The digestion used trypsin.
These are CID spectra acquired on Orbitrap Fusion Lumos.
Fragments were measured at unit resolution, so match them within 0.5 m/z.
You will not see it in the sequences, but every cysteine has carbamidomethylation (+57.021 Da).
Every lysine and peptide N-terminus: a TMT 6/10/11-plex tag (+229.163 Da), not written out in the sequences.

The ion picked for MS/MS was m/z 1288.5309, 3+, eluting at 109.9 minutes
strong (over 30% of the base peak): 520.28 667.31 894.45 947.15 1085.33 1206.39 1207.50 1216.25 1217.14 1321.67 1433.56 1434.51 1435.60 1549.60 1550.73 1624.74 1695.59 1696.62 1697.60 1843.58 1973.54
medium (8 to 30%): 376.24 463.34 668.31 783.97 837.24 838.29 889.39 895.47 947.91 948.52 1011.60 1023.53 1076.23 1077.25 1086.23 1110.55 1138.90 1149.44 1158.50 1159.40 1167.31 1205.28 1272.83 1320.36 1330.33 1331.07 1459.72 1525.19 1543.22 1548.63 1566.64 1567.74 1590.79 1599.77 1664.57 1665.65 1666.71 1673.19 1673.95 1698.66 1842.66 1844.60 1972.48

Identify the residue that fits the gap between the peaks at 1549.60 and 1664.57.
Gap 114.97: aspartate (D), residue mass 115.03.

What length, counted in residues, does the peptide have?
29 residues long.

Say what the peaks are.
376.24 y1, 463.34 y2, 520.28 y3, 667.31 y4, 894.45 y7, 1023.53 y8, 1549.60 y12, 1664.57 y13, 889.39 y14(2+), 947.15 y15(2+), 1011.60 y16(2+), 1085.33 y17(2+), 1158.50 y18(2+), 1216.25 y19(2+), 1272.83 y20(2+), 1330.33 y21(2+), 1205.28 b8, 1320.36 b9, 1433.56 b10, 1548.63 b11, 1695.59 b12, 1842.66 b13, 1566.64 y13-H3PO4, 783.97 y13-H3PO4(2+), 1076.23 b7 or y17-H2O(2+), 668.31 y4 isotope, 895.47 y7 isotope, 1550.73 y12 isotope, 1567.74 y13-H3PO4 isotope, 1665.65 y13 isotope

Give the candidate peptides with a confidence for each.
DDNDEEEEDIDFFEDIDS[Phospho]DEDEGGLFGSK [near certain]

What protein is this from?
U3 small nucleolar ribonucleoprotein protein MPP10 (MPHOSPH10, O00566), residues 225 to 253.